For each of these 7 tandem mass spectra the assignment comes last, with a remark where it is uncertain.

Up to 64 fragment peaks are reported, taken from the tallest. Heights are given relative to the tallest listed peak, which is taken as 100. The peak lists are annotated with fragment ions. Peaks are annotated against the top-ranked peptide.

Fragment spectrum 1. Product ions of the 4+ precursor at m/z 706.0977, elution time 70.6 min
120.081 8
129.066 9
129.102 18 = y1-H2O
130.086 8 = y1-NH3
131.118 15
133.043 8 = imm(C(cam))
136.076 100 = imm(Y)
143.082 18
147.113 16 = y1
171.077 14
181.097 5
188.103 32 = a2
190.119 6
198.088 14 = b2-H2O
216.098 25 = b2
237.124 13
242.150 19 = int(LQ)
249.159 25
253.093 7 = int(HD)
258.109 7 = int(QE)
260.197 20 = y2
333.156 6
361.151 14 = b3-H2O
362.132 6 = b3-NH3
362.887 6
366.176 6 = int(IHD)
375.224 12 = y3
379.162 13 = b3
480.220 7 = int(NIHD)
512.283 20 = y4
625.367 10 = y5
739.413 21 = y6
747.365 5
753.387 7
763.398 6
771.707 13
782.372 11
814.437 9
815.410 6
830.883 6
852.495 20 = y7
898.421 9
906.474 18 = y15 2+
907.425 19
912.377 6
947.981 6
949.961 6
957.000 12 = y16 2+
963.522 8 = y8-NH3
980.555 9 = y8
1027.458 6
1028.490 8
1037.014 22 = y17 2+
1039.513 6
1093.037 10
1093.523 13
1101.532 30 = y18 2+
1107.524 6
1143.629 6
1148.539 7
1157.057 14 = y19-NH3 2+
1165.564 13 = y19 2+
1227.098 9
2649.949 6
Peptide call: NTYLQEC(cam)TGQREPTYQLNIHDIK
Est. probability: 0.99

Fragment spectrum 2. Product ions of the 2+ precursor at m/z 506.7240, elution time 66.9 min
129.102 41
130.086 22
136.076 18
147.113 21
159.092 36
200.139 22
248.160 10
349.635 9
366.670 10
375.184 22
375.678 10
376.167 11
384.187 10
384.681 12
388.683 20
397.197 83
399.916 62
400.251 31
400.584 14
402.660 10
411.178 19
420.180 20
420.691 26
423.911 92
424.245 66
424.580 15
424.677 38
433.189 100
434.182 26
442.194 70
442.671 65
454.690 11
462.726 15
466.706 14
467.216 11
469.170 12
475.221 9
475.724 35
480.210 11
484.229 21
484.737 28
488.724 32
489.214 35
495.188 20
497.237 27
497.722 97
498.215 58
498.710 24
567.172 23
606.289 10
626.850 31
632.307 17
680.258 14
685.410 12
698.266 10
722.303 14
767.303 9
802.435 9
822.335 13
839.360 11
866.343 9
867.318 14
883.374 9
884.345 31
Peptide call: no reliable match

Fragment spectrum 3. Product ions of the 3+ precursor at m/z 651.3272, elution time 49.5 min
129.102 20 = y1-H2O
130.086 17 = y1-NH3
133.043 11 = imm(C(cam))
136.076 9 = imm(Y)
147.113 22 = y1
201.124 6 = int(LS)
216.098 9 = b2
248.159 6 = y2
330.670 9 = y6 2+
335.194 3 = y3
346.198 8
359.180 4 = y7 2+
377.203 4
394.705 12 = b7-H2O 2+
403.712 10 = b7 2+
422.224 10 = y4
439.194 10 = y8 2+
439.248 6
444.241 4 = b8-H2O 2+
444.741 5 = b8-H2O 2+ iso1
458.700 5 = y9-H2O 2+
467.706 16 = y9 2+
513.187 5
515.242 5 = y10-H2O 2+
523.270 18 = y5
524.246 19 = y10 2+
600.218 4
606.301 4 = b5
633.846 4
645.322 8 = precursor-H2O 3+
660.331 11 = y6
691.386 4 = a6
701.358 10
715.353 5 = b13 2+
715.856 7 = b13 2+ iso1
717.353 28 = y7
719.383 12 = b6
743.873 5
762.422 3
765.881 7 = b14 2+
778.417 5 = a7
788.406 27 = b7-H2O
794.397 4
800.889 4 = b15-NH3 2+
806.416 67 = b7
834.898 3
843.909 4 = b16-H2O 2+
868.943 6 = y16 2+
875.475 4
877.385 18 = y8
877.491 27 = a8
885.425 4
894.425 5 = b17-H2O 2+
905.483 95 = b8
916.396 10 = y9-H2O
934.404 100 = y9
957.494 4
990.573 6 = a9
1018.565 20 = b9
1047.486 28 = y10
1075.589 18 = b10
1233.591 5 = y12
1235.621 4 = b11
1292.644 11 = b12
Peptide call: SQYRALSVLGC(cam)GHTSSTK
Est. probability: 0.99

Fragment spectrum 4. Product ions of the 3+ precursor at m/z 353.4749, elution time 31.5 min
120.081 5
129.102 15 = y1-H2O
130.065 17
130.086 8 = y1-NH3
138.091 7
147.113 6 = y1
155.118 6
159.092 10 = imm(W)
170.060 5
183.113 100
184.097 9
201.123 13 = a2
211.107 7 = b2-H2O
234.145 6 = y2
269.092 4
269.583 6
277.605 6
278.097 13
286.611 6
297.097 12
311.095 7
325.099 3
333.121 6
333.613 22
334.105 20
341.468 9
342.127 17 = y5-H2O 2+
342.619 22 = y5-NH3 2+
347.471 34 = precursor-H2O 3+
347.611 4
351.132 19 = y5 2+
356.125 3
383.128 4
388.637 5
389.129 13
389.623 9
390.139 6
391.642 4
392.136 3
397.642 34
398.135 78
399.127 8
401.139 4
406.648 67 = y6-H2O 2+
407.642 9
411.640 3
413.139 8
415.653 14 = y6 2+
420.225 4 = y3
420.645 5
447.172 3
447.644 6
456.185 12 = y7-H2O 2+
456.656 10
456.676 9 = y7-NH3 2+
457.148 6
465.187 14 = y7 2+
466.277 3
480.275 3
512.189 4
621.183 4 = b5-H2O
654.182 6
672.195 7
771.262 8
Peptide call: EVEENWSK with a calcium ion in place of two protons (+37.947 Da); the site is not settled
Est. probability: 0.90

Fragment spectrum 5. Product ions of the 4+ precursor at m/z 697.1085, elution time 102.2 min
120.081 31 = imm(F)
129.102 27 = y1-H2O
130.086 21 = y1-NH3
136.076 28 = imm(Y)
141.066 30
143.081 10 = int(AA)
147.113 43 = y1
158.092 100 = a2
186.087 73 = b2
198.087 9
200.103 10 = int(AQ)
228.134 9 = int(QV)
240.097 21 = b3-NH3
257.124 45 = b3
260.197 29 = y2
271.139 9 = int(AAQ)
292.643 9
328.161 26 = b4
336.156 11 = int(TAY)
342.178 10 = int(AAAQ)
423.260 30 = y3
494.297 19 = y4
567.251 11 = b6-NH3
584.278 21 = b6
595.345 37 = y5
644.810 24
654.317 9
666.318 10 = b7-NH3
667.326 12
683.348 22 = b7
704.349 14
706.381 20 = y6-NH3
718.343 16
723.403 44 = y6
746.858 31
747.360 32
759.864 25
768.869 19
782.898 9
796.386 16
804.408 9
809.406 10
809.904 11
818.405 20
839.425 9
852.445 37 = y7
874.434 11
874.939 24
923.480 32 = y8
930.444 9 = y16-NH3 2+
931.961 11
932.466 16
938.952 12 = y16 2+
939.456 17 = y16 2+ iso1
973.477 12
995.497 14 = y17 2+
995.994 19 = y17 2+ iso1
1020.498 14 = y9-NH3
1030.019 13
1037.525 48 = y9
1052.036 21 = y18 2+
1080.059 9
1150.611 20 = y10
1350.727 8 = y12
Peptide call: NAAAQQVLLENNFTVINAEQTAYLK, carrying a sodium ion in place of a proton (+21.982 Da) at an undetermined site
Est. probability: 0.90

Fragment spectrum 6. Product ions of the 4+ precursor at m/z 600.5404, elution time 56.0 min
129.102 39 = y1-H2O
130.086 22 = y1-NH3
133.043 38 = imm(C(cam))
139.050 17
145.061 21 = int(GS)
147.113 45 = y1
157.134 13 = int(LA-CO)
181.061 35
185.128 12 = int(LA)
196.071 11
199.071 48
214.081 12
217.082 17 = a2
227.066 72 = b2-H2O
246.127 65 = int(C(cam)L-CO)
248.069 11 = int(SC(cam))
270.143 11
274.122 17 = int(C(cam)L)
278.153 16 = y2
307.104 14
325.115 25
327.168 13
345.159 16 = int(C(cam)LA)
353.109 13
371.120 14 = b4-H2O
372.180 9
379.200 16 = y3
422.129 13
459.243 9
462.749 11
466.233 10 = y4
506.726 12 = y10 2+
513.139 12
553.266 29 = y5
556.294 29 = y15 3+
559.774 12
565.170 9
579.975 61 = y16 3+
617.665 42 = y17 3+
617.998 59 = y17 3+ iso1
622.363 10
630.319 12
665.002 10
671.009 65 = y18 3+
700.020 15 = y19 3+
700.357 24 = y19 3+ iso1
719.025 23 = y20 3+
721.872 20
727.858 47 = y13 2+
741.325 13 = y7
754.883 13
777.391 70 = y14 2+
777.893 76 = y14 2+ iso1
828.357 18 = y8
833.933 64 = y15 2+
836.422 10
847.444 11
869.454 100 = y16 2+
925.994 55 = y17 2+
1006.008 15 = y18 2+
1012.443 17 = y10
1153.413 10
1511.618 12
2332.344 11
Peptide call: EDGSC(cam)LALVK(cam)RTPSSGMSSTMK
Est. probability: 0.70
Runners-up: anything else (confidence 0.30)

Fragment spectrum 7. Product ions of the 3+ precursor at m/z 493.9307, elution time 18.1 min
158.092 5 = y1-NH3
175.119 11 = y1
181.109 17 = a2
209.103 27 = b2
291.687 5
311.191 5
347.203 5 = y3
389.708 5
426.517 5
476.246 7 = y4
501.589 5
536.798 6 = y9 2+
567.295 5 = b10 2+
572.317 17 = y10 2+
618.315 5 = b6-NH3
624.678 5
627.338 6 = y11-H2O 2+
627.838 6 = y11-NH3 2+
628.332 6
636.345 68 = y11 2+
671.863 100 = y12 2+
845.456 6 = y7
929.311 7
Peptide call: HAQAARQQLETAR
Est. probability: 0.99

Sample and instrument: The protein sample was treated with trypsin for digestion. Tandem mass spectra were obtained on Orbitrap Exploris 480 by means of HCD fragmentation.